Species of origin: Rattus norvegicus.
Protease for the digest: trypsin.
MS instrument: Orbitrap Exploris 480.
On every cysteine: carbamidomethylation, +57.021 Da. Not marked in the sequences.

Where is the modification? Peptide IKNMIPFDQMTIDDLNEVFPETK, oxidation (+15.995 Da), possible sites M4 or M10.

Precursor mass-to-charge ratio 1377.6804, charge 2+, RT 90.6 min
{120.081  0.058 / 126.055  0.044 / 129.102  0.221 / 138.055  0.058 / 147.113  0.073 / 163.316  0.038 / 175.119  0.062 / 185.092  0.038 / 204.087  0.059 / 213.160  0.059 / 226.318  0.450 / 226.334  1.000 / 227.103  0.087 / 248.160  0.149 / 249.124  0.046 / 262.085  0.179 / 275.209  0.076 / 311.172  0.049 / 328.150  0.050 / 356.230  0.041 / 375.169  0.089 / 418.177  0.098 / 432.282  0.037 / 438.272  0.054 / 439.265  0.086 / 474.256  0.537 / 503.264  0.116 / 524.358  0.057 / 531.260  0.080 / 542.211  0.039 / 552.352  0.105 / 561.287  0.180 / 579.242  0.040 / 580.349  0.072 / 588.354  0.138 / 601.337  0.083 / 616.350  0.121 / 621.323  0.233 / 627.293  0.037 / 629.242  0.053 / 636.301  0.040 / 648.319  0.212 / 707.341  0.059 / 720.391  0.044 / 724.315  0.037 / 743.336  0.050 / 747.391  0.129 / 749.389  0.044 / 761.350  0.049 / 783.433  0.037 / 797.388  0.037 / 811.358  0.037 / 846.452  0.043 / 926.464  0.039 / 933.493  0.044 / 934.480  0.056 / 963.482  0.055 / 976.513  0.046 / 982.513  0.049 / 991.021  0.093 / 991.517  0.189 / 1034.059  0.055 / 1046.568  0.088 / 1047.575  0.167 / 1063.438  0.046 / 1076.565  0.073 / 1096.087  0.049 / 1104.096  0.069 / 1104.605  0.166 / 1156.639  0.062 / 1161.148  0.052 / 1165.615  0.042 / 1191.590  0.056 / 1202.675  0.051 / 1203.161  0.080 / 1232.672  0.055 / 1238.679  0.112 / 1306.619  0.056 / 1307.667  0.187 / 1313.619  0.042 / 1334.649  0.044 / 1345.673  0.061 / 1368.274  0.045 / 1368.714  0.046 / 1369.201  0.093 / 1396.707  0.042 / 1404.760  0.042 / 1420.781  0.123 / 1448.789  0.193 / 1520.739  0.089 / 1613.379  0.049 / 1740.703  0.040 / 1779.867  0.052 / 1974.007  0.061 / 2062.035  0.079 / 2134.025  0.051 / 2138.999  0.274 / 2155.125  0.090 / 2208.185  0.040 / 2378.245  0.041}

The ions b4 at 503.264, b5 at 616.350 and y18 at 2138.999 fit M4 and not M10. M4 carries the modification: IKNM(+15.99)IPFDQMTIDDLNEVFPETK.

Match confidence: 90%
Peak annotations: 120.081 [Imm-F], 129.102 [y1-H2O], 147.113 [y1], 248.160 [y2], 328.150 [internal PET], 356.230 [b3], 375.169 [internal NM(+15.99)I], 439.265 [b4-CH4SO], 474.256 [y4], 503.264 [b4], 552.352 [b5-CH4SO], 588.354 [a5], 616.350 [b5], 621.323 [y5], 720.391 [y6], 963.482 [y8], 1076.565 [y9], 1191.590 [y10], 1306.619 [y11], 1345.673 [parent-CH4SO(2+)], 1520.739 [y13], 1779.867 [y15], 2134.025 [b18], 2138.999 [y18]